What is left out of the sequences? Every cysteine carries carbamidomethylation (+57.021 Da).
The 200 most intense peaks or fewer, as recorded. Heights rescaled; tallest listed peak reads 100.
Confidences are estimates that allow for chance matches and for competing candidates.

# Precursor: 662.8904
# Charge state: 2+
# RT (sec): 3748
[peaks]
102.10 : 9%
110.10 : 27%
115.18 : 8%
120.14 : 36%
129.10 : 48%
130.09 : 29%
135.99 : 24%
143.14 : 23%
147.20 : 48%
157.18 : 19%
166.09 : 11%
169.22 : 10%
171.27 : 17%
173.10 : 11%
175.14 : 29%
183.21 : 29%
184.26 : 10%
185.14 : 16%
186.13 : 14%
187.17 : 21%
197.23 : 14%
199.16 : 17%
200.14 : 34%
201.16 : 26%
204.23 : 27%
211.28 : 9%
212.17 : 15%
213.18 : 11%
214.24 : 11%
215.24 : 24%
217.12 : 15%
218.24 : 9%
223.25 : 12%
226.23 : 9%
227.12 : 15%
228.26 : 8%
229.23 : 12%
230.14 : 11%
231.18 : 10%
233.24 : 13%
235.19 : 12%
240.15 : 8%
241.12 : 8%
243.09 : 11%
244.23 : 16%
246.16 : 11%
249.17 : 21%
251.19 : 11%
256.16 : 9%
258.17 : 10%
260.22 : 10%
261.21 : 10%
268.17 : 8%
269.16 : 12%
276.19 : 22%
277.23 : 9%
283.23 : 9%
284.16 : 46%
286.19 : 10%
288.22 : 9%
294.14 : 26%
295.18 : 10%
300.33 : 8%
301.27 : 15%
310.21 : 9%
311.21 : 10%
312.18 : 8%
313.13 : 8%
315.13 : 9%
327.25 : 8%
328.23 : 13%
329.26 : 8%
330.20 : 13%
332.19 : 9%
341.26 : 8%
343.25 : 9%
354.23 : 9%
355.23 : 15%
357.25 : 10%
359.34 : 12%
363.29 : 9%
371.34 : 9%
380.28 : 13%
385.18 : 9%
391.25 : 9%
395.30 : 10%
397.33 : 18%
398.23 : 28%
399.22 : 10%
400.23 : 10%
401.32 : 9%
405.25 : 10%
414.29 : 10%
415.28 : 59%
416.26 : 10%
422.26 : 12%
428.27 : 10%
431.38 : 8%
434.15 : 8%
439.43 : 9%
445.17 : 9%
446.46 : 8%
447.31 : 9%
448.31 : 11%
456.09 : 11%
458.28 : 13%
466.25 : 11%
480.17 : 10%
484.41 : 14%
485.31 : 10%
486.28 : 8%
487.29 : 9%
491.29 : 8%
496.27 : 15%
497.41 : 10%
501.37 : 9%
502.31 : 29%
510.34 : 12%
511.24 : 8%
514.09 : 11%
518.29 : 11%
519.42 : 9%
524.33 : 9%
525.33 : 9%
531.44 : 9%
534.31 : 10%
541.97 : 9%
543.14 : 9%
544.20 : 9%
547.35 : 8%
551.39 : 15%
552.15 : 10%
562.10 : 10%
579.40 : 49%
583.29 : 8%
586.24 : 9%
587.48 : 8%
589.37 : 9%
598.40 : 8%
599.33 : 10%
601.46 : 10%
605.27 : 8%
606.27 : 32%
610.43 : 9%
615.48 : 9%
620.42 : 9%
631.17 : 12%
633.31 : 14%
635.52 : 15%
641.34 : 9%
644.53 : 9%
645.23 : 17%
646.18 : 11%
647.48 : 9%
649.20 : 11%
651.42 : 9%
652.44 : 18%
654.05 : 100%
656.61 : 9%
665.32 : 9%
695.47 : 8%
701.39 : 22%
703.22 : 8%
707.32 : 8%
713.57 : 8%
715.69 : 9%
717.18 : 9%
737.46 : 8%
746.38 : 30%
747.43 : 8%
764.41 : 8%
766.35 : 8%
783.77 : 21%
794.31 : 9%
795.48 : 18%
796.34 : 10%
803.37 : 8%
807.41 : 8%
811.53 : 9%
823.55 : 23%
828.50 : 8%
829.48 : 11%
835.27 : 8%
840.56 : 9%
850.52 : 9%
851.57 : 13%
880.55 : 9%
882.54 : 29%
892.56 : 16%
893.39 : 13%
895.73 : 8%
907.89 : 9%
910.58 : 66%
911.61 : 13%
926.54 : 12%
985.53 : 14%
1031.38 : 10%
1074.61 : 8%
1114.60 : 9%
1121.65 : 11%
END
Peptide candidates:
1) RPVLLPFSPNGK: 0.99
Mods: none | Mass error: -0.0 ppm | Bond coverage: 6 of 11 | Residues whose order the peaks leave open: R1-L4, P6-F7, P9-N10
Assigned peaks:
147.20 → y1
204.23 → y2
415.28 → y4
502.31 → y5
746.38 → y7
466.25 → b4
579.40 → b5
823.55 → b7
910.58 → b8
1121.65 → b10
448.31 → b4-H2O
892.56 → b8-H2O
226.23 → a2
551.39 → a5
129.10 → a1 or y1-H2O
654.05 → prec-H2O(2+)
120.14 → Imm-F
416.26 → y4 isotope
747.43 → y7 isotope
911.61 → b8 isotope

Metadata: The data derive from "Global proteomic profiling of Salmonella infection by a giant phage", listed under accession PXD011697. The sample is from Salmonella phage SPN3US. Sample details: material: cells; medium: M9CA medium with glucose. For digestion, trypsin was used. The mass spectrometer used for acquisition was Orbitrap Fusion Lumos. Fragments were measured at unit resolution, so match them within 0.5 m/z.